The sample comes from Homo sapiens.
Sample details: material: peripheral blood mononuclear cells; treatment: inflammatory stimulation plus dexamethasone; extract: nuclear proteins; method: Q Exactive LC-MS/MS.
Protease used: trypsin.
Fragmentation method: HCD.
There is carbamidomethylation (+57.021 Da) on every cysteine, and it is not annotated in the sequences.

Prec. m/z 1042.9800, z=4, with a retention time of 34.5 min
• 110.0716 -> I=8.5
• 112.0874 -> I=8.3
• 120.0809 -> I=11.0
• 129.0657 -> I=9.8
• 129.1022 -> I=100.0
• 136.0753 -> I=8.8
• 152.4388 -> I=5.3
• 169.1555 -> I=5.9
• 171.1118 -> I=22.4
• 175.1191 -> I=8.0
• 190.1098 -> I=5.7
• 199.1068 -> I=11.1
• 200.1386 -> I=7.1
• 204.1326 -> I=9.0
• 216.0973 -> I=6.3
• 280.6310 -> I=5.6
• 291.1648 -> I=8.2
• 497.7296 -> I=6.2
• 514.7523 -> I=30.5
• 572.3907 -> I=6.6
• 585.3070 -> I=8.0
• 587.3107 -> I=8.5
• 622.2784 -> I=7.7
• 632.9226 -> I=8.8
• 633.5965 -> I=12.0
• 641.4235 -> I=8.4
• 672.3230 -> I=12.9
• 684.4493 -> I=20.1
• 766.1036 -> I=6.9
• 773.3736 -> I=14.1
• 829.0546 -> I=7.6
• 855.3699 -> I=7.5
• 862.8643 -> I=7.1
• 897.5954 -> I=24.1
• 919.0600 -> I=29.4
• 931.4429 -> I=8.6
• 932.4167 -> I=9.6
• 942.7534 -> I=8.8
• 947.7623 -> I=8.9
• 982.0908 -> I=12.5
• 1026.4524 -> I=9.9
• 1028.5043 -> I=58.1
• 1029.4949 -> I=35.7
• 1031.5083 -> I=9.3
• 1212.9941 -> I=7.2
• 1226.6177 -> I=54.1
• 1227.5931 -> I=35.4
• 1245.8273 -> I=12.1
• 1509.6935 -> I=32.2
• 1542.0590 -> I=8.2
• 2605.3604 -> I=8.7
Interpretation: AKDSGKSEESSHYSTEKESEKTAESQ[Deamidated]TPTPSATSFFSGK (about even); alternatively AKDSGKSEESSHYSTEKESEKTAESQTPTPSATSFFSGK isolated at M+1 (less likely)
The extra dalton could be deamidation or an isotope peak.
From protein: Double-stranded RNA-specific adenosine deaminase (ADAR, P55265)
Protein positions: 575-613
Protein's organism: Homo sapiens
Observed mass: 4167.891 Da
Fragment assignments (first sequence):
* 204.1326 = y2
* 291.1648 = y3
* 585.3070 = y5
* 672.3230 = y6
* 773.3736 = y7
* 931.4429 = y9
* 1028.5043 = y10
* 514.7523 = y10^2+
* 1226.6177 = y12
* 200.1386 = b2
* 587.3107 = b6
* 932.4167 = b9
* 622.2784 = b12^2+
* 129.1022 = y1-H2O
* 110.0716 = imm(H)
* 120.0809 = imm(F)
* 136.0753 = imm(Y)